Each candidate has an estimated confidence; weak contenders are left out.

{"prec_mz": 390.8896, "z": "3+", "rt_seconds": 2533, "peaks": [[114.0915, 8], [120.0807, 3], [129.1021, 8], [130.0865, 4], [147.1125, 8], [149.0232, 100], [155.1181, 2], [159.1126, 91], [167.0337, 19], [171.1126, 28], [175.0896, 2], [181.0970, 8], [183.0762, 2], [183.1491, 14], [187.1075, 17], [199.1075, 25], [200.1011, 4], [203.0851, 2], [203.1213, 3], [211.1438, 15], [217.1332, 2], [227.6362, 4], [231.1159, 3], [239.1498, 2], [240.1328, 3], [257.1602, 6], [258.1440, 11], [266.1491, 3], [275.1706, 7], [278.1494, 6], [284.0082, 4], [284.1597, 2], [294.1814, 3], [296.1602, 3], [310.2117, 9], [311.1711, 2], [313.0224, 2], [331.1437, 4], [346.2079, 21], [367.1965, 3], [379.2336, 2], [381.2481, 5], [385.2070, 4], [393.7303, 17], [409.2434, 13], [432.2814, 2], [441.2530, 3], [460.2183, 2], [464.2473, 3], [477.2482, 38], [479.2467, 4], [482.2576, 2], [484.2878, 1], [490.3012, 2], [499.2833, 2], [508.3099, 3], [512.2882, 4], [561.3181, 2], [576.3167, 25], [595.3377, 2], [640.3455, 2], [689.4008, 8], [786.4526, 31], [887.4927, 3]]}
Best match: SVPTPLVMAQK
Conf.: 0.99
Modified residues: none
Chemical formula: C52H91N13O15S
Calculated mass: 1169.6478 Da
Share of listed intensity explained: 73%
Protein match: Proline and serine-rich protein 2 (PROSER2, Q86WR7)
Position in protein: 190-200
Protein's organism: Homo sapiens
Neutral mass: 1169.647 Da
Stretches of unproven order: S1-V2
Identified fragments:
m/z 159.1126: a2
m/z 477.2482: y4
m/z 786.4526: y7
m/z 171.1126: internal-PT-CO
m/z 199.1075: internal-PT
m/z 576.3167: y5
m/z 346.2079: y3
m/z 187.1075: b2
m/z 393.7303: y7++
m/z 211.1438: internal-PL
m/z 183.1491: internal-PL-CO
m/z 409.2434: internal-PTPL
m/z 258.1440: y2-NH3
m/z 310.2117: internal-PLV
m/z 147.1125: y1
m/z 181.0970: internal-PT-H2O
m/z 689.4008: y6
m/z 129.1021: y1-H2O
m/z 275.1706: y2
m/z 257.1602: y2-H2O
m/z 278.1494: internal-PTP-H2O
m/z 200.1011: internal-AQ
m/z 130.0865: y1-NH3
m/z 331.1437: internal-MAQ
m/z 512.2882: internal-PLVMA
m/z 385.2070: b4
m/z 296.1602: internal-PTP
m/z 231.1159: internal-VM
m/z 441.2530: internal-PLVM
m/z 508.3099: internal-PTPLV
m/z 887.4927: y8
m/z 464.2473: b5-H2O
m/z 203.1213: internal-VM-CO
m/z 367.1965: b4-H2O
m/z 266.1491: b3-H2O
m/z 640.3455: internal-PLVMAQ
m/z 482.2576: b5
m/z 203.0851: internal-MA
m/z 284.1597: b3
m/z 460.2183: y4-NH3
m/z 175.0896: internal-MA-CO
m/z 595.3377: b6

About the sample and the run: Organism: Homo sapiens. The enzyme used for digestion was trypsin. Fragmentation used: HCD.